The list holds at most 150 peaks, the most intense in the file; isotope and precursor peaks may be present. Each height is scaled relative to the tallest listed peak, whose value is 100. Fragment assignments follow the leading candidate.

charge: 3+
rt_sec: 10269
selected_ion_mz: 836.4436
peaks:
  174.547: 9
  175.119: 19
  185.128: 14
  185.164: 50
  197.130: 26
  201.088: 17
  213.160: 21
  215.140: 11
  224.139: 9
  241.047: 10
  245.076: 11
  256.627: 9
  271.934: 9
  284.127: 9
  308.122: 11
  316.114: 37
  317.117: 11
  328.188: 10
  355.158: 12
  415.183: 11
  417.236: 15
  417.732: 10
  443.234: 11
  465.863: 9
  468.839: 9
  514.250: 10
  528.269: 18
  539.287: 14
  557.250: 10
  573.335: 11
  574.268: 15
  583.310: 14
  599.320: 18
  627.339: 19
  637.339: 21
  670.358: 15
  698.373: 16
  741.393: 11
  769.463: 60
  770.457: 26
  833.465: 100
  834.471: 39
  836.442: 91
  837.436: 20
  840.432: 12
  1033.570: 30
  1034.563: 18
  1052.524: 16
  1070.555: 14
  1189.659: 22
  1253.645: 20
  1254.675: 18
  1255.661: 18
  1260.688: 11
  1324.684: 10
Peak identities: 637.34: y5 | 833.47: y7 +PV | 417.24: y7^2 | 1033.57: y9 +SL | 1253.65: y11 +GY | 1324.68: y12 +A | 213.16: b2 +LV | 328.19: b3 +D | 528.27: b5 +EA | 627.34: b6 +V | 698.37: b7 +A | 840.43: b9 +AA | 1070.56: b11 +ET | 1254.68: b13 +IA | 769.46: y7-CH4SO | 1052.52: b11-H2O | 185.16: a2 | 836.44: precursor^3 | 185.13: int IA | 197.13: int PV | 201.09: int EA | 215.14: int TI | 245.08: int DE | 316.11: int DEA | 415.18: int VDEA | 317.12: int DEA isotope | 834.47: y7 isotope
Potential peptides:
1. LVDEAVAAAETIAGYSLPVVMM[Oxidation]IK (possible, 55%)
2. LVDEAVAAAETIAGYSLPVVM[Oxidation]MIK (possible, 45%)
From protein: enoyl-CoA hydratase (paaF, Q1LIJ2)
Precursor neutral mass: 2506.309 Da

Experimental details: The sample comes from Cupriavidus metallidurans CH34. The sample: medium: Tris-buffered mineral salt medium with sodium gluconate. Proteolytic enzyme: trypsin. The spectra come from Orbitrap Exploris 480, and fragmentation was by HCD.